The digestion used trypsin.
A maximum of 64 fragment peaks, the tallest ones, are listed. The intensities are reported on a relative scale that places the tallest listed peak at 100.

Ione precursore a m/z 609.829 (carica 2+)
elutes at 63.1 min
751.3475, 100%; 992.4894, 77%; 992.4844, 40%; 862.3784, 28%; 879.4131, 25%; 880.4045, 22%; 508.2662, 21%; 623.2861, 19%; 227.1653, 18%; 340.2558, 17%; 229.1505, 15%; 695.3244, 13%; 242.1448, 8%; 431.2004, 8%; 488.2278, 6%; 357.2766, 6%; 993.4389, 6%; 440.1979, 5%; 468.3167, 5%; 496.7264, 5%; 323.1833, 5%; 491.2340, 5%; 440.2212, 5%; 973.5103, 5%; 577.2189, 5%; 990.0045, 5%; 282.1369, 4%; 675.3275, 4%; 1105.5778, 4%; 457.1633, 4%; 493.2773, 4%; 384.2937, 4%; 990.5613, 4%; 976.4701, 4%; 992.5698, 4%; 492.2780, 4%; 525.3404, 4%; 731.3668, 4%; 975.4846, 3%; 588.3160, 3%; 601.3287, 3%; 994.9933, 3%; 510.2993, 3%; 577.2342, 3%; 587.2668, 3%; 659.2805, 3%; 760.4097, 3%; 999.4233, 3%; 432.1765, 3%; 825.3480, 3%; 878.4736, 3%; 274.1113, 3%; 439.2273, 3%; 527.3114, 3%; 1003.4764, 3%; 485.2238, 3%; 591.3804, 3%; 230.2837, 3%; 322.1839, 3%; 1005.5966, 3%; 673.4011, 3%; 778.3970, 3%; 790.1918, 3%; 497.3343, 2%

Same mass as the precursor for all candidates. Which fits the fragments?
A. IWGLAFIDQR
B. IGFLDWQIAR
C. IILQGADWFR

The answer is C.

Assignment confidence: 99%
Peaks accounted for: 751.3475 (y6), 992.4894 (y8), 862.3784 (y7-NH3), 879.4131 (y7), 508.2662 (y3), 623.2861 (y4), 340.2558 (b3), 431.2004 (y7-H2O(2+)), 468.3167 (b4), 491.2340 (y3-NH3), 1105.5778 (y9), 525.3404 (b5), 975.4846 (y8-NH3), 601.3287 (prec-NH3(2+)), 322.1839 (y2)